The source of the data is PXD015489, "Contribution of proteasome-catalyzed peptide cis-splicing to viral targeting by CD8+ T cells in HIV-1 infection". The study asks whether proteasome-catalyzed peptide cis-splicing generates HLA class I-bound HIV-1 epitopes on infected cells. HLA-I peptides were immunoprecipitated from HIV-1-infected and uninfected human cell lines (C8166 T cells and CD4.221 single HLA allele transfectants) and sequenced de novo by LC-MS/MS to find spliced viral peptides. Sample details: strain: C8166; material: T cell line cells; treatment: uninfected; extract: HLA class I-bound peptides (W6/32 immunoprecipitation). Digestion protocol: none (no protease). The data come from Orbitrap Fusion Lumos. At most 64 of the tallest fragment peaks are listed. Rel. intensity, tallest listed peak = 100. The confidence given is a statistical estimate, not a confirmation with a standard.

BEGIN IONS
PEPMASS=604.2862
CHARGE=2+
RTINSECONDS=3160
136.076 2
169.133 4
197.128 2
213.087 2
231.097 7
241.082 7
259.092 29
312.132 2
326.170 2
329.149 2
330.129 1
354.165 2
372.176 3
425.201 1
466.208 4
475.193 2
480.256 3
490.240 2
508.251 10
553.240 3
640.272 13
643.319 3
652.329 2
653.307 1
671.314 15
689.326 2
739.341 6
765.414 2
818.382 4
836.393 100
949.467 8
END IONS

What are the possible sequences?
1) EEIPVSSHYF	99%

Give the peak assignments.
836.393 y7, 259.092 b2, 671.314 PVSSHY internal, 640.272 y5, 508.251 PVSSH internal, 241.082 b2-18, 231.097 a2, 739.341 y6, 466.208 y3, 169.133 PV-28 internal, 818.382 y7-18, 372.176 b3, 553.240 y4, 475.193 SSHY internal, 136.076 immonium Y, 197.128 PV internal, 354.165 b3-18, 329.149 y2, 312.132 SSH internal

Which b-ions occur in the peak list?
b2 and b3.